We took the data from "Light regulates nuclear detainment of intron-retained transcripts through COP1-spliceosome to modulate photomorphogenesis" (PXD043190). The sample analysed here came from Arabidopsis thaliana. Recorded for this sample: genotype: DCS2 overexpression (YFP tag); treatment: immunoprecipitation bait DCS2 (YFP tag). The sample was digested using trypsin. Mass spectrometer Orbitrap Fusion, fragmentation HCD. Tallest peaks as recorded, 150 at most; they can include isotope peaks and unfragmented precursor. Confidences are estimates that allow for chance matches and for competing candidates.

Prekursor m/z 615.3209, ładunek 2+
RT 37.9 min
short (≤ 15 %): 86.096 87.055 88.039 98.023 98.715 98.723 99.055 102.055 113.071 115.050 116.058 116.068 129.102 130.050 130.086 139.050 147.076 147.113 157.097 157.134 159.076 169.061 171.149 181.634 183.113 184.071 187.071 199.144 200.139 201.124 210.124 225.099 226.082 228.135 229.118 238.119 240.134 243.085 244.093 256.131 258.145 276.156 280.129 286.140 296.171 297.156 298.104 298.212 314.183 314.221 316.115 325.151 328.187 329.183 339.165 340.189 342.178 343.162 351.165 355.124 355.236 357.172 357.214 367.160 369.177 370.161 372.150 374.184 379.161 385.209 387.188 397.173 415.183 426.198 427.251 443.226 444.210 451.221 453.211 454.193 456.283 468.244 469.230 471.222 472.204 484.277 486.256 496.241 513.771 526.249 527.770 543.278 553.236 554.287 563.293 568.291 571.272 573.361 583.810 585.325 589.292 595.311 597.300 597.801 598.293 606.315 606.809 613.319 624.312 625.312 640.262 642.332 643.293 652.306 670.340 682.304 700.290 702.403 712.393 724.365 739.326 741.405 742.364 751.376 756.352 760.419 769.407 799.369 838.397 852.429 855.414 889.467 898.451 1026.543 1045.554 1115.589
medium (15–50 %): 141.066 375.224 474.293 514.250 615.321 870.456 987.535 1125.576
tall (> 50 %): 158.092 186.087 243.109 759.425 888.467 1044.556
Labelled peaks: 147.113 = y1; 276.156 = y2; 375.224 = y3; 474.293 = y4; 573.361 = y5; 702.403 = y6; 759.425 = y7; 888.467 = y8; 987.535 = y9; 1044.556 = y10; 1115.589 = y11; 186.087 = b2; 243.109 = b3; 342.178 = b4; 471.222 = b5; 756.352 = b8; 855.414 = b9; 129.102 = y1-H2O; 130.086 = y1-NH3; 258.145 = y2-H2O; 357.214 = y3-H2O; 456.283 = y4-H2O; 870.456 = y8-H2O; 1026.543 = y10-H2O; 169.061 = b2-NH3; 225.099 = b3-H2O; 226.082 = b3-NH3; 325.151 = b4-NH3; 453.211 = b5-H2O; 454.193 = b5-NH3; 640.262 = b7-NH3; 739.326 = b8-NH3; 838.397 = b9-NH3; 87.055 = a1; 158.092 = a2; 314.183 = a4; 443.226 = a5; 606.315 = precursor-H2O²⁺; 615.321 = precursor²⁺; 157.097 = int(GV); 159.076 = int(EG-CO); 171.149 = int(VV-CO); 187.071 = int(EG); 199.144 = int(VV); 201.124 = int(VE-CO); 228.135 = int(AGV); 229.118 = int(VE); 286.140 = int(GVE); 298.104 = int(EGE-H2O); 298.212 = int(VVV); 316.115 = int(EGE); 328.187 = int(EVV); 343.162 = int(GVEG); 385.209 = int(GEVV); 415.183 = int(VEGE); 102.055 = imm(E); 889.467 = y8 13C; 1045.554 = y10 13C
Putative peptide: NAGVEGEVVVEK
How sure: confident, 99%
Modifications: none
Calculated monoisotopic mass: 1228.6299 Da
Error: -2.2 ppm
Explained intensity: 73%
Bonds covered: 11 of 11
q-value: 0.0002
Measured neutral mass: 1228.627 Da
Order not shown by the fragments: none